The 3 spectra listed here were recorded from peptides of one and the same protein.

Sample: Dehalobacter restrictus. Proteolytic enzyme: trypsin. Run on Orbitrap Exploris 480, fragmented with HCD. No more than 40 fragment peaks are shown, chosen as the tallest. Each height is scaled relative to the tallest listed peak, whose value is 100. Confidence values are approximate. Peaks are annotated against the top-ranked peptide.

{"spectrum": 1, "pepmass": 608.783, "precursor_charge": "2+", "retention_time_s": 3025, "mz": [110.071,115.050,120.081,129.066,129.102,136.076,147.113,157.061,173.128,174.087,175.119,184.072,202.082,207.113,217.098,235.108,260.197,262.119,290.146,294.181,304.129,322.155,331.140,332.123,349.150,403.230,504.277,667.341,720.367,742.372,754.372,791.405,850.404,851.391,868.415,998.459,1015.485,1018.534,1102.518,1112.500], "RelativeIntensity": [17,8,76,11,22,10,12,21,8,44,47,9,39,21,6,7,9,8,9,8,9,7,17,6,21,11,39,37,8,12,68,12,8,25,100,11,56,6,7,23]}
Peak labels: 120.081 [imm(F)], 136.076 [imm(Y)], 174.087 [a2], 175.119 [y1], 184.072 [b2-H2O], 202.082 [b2], 207.113 [internal-SF-CO], 217.098 [internal-SF-H2O], 235.108 [internal-SF], 262.119 [internal-FN], 290.146 [y2], 331.140 [b3-H2O], 332.123 [b3-NH3], 349.150 [b3], 403.230 [y3], 504.277 [y4], 667.341 [y5], 754.372 [y6], 850.404 [y7-H2O], 851.391 [y7-NH3], 868.415 [y7], 998.459 [y8-NH3], 1015.485 [y8], 1102.518 [y9]
What it could be: {"NSFNSYTLDR": "confident, 99%"}

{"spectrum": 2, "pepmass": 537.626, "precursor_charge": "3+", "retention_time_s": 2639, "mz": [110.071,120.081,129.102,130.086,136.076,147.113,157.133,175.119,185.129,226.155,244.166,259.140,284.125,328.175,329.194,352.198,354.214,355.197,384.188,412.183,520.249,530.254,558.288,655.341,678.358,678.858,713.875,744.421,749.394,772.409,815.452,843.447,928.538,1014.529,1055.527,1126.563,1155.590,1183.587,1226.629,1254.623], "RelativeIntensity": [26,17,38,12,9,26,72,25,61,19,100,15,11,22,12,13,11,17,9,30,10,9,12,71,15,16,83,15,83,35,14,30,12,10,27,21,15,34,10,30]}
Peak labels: 129.102 [y1-H2O], 130.086 [y1-NH3], 136.076 [imm(Y)], 147.113 [y1], 157.133 [a2], 185.129 [b2], 226.155 [y2-H2O], 244.166 [y2], 284.125 [internal-PGE], 328.175 [y6++], 354.214 [y3-H2O], 355.197 [y3-NH3], 412.183 [internal-PGEQ], 558.288 [y5], 655.341 [y6], 678.358 [y12++], 678.858 [y12++ iso1], 713.875 [y13++], 749.394 [y14++], 1014.529 [y9]
What it could be: {"IAAGQRPYVPGEQPK": "confident, 99%"}

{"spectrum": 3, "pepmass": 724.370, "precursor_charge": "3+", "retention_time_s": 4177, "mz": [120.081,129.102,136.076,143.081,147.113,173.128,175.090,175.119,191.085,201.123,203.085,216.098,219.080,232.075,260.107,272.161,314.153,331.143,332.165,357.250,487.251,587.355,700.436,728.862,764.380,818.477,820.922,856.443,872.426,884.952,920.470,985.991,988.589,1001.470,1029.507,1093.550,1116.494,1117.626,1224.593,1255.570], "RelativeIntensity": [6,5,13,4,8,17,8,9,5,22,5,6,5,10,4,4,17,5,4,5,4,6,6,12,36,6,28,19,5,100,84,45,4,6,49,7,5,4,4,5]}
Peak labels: 120.081 [imm(F)], 136.076 [imm(Y)], 143.081 [internal-AA], 173.128 [a2], 175.090 [internal-MA-CO], 175.119 [y1], 191.085 [internal-SM-CO], 201.123 [b2], 203.085 [internal-MA], 219.080 [internal-SM], 260.107 [internal-MAG], 314.153 [b3-H2O], 331.143 [internal-MAGA], 332.165 [b3], 728.862 [y12++], 764.380 [y13++], 820.922 [y14++], 856.443 [y15++], 872.426 [y7], 884.952 [y16++], 920.470 [y17++], 985.991 [y18++], 1001.470 [y8], 1029.507 [y19++], 1116.494 [y9], 1255.570 [y10-NH3]
What it could be: {"LSMAGAIAAIRDESYFQATR": "confident, 99%"}
Probably mixed in: SQTGLVGC(cam)AAMDDYLNNVIK, charge 3, m/z 723.68; its peaks: 147.113 [y1], 216.098 [b2], 487.251 [b5], 587.355 [y5], 700.436 [y6], 1093.550 [y9], 1224.593 [y10]

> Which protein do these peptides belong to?
Histidinol-phosphate aminotransferase (hisC, A0A857DL32).

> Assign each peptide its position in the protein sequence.
IAAGQRPYVPGEQPK (43-57), NSFNSYTLDR (272-281), LSMAGAIAAIRDESYFQATR (282-301).

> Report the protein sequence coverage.
45 of 387 residues (12%).